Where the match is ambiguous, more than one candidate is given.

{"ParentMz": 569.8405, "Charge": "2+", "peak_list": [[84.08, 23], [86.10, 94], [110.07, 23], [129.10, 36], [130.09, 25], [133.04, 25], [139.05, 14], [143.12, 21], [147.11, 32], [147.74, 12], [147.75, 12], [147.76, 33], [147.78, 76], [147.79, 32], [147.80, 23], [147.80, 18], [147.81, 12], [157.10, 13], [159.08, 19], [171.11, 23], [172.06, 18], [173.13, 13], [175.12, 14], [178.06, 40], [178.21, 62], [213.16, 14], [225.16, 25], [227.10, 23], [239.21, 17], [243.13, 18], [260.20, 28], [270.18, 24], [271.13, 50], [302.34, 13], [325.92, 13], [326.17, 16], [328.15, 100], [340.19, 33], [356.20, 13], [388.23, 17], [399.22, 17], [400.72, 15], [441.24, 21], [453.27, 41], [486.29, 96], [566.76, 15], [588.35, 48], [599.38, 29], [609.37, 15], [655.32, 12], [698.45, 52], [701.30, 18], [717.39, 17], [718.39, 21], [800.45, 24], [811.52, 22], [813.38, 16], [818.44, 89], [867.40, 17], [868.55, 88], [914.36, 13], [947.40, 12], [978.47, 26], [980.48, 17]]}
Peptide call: no reliable match

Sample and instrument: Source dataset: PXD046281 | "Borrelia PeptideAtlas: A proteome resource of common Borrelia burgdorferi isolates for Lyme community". Sample source (organism): Borreliella burgdorferi. Sample conditions: run type: fraction series; strain: B31-5A4; extract: total proteome, high pH reversed-phase fractionation; fraction: fraction 8.